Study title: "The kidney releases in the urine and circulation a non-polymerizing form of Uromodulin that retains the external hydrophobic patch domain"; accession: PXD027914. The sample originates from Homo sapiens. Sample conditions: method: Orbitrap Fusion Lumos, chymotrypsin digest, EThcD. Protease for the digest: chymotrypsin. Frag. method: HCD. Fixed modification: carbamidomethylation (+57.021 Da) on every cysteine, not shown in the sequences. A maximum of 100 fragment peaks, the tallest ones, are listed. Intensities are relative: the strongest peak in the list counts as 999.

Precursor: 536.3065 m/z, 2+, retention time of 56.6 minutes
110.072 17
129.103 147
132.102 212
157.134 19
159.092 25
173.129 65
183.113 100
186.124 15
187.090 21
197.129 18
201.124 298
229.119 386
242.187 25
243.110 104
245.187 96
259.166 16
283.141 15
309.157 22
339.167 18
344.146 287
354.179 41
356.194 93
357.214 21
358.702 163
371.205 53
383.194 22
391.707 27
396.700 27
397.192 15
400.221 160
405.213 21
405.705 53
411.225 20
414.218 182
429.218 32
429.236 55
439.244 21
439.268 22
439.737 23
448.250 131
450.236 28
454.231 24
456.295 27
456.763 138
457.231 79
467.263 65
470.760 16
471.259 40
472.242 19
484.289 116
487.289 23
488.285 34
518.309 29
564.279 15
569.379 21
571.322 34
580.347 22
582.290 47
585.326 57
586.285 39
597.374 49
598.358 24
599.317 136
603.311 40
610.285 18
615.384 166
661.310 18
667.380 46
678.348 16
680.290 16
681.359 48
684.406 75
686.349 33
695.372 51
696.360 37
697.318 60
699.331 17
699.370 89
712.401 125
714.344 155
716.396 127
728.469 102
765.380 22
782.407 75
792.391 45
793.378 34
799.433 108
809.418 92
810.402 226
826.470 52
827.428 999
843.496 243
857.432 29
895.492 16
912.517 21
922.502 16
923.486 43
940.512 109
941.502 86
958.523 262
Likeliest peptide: IDDLKNQIL
Match confidence: 0.50
Runners-up: IDDLKNQII (0.50)
Leucine and isoleucine cannot be told apart here.
Observed mass: 1070.598 Da
Peak annotations for the first candidate:
b7	827.428
b2	229.119
a2	201.124
b3	344.146
y8	958.523
y7	843.496
b7-NH3	810.402
y1	132.102
b7++	414.218
y5	615.384
internal-LKNQ	484.289
b8	940.512
a7	799.433
internal-NQ	243.110
y6	728.469
y2	245.187
internal-NQI	356.194
b7-H2O	809.418
b6	699.370
y8-NH3	941.502
b4	457.231
b5	585.326
a4	429.236
internal-KNQ	371.205
b7-NH3++	405.705
y7-NH3	826.470
b6-H2O	681.359
b8-NH3	923.486
internal-DLKN	471.259
internal-LK	242.187
y5-NH3	598.358
y4	487.289
internal-DLK	357.214
b7-H2O++	405.213
a8	912.517
internal-DDLK	472.242
b8-H2O	922.502
b8++	470.760